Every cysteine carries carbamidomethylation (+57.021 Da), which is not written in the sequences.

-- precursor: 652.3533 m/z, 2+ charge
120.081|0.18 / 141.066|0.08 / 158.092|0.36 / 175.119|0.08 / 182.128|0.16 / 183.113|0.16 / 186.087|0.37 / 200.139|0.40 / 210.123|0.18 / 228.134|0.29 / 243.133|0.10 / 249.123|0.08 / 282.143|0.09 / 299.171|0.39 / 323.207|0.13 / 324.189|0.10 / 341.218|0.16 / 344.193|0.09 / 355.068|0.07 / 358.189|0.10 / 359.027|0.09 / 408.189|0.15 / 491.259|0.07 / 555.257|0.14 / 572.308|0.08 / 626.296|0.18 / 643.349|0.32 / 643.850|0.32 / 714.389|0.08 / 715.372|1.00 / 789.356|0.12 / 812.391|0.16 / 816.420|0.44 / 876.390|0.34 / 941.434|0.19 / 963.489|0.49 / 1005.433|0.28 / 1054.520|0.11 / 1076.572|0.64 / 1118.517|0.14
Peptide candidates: {"QVLFTPATQ(+0.98)AAR": 0.90}
Modified residues: deamidation on Q9; Formula: C58H94N16O18; Mass error: -0.9 ppm; Bond coverage: 5 of 11; Protein match: E3 ubiquitin-protein ligase UBR4 (UBR4, Q5T4S7); Species: Homo sapiens; Precursor neutral mass: 1302.692 Da
Identified fragments: 175.12: y1, 715.37: y7, 358.19: y7++, 816.42: y8, 963.49: y9, 1076.57: y10, 228.13: b2, 341.22: b3, 158.09: y1-NH3, 210.12: b2-H2O, 323.21: b3-H2O, 324.19: b3-NH3, 572.31: b5-NH3, 200.14: a2, 643.35: p-H2O++, 249.12: FT internal, 120.08: Imm-F, 643.85: p-H2O++ 13C

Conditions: Organism: Homo sapiens. Enzyme used for proteolysis: trypsin. MS2 fragmentation method: HCD.